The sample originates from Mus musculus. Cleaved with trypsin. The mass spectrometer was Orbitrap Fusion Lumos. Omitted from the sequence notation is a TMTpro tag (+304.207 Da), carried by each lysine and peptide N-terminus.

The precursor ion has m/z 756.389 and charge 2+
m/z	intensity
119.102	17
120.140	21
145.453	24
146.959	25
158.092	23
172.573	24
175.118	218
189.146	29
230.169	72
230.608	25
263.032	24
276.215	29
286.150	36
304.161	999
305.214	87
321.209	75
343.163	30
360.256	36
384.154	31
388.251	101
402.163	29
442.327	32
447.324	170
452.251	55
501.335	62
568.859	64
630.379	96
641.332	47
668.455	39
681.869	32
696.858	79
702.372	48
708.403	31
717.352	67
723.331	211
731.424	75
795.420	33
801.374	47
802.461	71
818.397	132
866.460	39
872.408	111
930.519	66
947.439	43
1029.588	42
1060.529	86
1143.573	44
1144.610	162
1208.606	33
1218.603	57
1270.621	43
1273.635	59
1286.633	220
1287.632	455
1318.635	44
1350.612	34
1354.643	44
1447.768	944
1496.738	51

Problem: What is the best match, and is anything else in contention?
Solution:
- M(+15.99)IETAQVDER (0.99)

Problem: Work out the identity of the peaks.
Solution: 158.092 y1-NH3+ | 175.118 y1+ | 286.150 y2-H2O+ | 304.161 y2+ | 305.214 cleaved tag | 343.163 int(QVD) | 402.163 y3-NH3+ | 452.251 b1+ | 501.335 b2-CH4SO+ | 630.379 b3-CH4SO+ | 717.352 y6+ | 731.424 b4-CH4SO+ | 795.420 b4+ | 801.374 y7-NH3+ | 802.461 b5-CH4SO+ | 818.397 y7+ | 866.460 b5+ | 930.519 b6-CH4SO+ | 947.439 y8+ | 1029.588 b7-CH4SO+ | 1060.529 y9+ | 1144.610 b8-CH4SO+ | 1208.606 b8+